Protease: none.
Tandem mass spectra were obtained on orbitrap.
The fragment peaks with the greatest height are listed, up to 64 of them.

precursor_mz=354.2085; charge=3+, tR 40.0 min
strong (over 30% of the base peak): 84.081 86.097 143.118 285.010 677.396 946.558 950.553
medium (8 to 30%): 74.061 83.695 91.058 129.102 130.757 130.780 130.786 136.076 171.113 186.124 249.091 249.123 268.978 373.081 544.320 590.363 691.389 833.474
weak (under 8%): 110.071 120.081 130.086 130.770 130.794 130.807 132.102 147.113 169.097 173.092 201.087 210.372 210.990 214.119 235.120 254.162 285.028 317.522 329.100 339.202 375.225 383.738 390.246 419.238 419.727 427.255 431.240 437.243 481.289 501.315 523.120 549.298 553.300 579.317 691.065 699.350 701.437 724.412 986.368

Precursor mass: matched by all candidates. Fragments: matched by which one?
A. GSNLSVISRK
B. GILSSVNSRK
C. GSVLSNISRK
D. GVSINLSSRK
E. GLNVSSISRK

E, sequence GLNVSSISRK.

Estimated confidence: 99%
Fragment matches:
y1: 147.113
y1^2: 74.061
y3: 390.246
y5: 590.363
y6: 677.396
y6^2: 339.202
b2: 171.113
y1-H2O: 129.102
y1-NH3: 130.086
y8-NH3^2: 437.243
a2: 143.118
K-NH3 immonium: 84.081
L/I immonium: 86.097